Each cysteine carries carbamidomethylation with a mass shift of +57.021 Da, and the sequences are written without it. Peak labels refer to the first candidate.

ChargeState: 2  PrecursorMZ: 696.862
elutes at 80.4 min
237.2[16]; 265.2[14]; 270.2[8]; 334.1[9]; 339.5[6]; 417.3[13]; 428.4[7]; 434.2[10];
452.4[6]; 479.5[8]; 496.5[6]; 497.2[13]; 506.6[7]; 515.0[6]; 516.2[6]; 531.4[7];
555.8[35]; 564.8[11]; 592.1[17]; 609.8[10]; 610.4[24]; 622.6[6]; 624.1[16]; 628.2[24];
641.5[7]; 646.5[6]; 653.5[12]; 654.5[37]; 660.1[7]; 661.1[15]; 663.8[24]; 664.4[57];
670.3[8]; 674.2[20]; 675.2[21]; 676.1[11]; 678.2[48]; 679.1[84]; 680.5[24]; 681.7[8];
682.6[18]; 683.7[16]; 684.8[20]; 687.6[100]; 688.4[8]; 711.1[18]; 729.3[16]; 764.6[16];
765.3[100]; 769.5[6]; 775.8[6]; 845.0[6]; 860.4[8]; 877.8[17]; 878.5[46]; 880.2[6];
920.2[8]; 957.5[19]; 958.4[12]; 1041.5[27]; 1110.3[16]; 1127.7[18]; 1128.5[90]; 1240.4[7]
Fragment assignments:
  452.4 y3+
  664.4 y5+
  765.3 y6+
  878.5 y7+
  1041.5 y8+
  1128.5 y9+
  564.8 y9++
  265.2 b2+
  515.0 b4+
  628.2 b5+
  729.3 b6+
  1240.4 b10+
  434.2 y3-H2O+
  860.4 y7-H2O+
  555.8 y9-H2O++
  334.1 b3-H2O+
  497.2 b4-H2O+
  237.2 a2+
  687.6 precursor-H2O++
Candidate peptides: {"TYSYLTPDLWK[Label:13C(6)]": "high, 99%"}
Mods: a heavy SILAC label on K11; Monoisotopic mass: 1391.7068 Da; Matched intensity: 46%; Bonds covered: 7 of 10; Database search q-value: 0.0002; Source protein: Small ribosomal subunit protein uS5 (Rps2, P25444); Location: 247-257; Species: Mus musculus; Precursor neutral mass: 1391.709 Da; Order taken from the database: T1-Y2, P7-D8, L9-W10

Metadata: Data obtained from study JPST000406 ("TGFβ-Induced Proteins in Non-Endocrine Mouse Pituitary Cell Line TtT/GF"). The sample under study is from Mus musculus. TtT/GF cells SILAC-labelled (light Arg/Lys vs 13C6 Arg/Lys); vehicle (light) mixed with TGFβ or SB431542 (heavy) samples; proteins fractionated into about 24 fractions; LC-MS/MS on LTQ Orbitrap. Sample details: strain: TtT/GF; material: cultured cells; silac mix: vehicle (light) and TGFβ (heavy); fraction: fraction 8. Enzymatic digestion was performed using trypsin. The data come from LTQ Orbitrap. MS2 resolution: low (0.5 m/z tolerance).